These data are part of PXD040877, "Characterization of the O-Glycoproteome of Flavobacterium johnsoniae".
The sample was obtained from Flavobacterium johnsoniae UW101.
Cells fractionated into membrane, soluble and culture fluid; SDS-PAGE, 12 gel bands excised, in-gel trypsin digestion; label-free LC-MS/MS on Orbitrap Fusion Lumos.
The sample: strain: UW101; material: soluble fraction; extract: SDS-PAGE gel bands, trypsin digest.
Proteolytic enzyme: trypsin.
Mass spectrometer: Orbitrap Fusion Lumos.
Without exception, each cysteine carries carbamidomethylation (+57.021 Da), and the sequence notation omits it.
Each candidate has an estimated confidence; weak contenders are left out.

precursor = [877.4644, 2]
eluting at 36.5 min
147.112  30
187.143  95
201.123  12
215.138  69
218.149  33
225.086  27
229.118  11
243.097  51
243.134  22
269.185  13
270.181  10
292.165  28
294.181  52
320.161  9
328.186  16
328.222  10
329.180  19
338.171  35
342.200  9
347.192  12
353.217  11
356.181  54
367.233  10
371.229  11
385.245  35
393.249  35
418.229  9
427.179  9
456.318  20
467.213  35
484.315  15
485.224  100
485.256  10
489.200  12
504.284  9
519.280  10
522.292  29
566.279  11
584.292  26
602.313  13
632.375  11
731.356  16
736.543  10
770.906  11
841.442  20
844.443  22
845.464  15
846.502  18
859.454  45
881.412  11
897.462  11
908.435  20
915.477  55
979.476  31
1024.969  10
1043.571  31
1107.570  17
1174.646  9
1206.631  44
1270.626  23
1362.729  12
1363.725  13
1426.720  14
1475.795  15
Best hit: TLLGVYKALEM[Oxidation]TAEAK
Chance of being right: 99%
Elemental formula: C78H132N18O25S; Calculated monoisotopic mass: 1752.9332 Da; Explained intensity: 48%; Cleavages seen: 12 of 15; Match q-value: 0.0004; Source protein: Tetratricopeptide TPR_2 repeat protein (Fjoh_2585, A5FGQ1); Position in protein: 401-416; Measured neutral mass: 1752.914 Da; Order taken from the database: T1-L2, L9-M11
Assigned peaks:
147.112 y1
187.143 a2
201.123 y2-17
215.138 b2
218.149 y2
270.181 internal LGV
320.161 internal GVY
328.222 b3
329.180 y3-18
347.192 y3
367.233 b4-18
385.245 b4
418.229 y4
456.318 a5
484.315 b5
519.280 y5
602.313 y6-64
731.356 y7-64
844.443 y8-64
846.502 b8
908.435 y8
915.477 y9-64
979.476 y9
1043.571 y10-64
1107.570 y10
1206.631 y11-64
1270.626 y11
1362.729 y13-64
1363.725 y13-64 isotope
1426.720 y13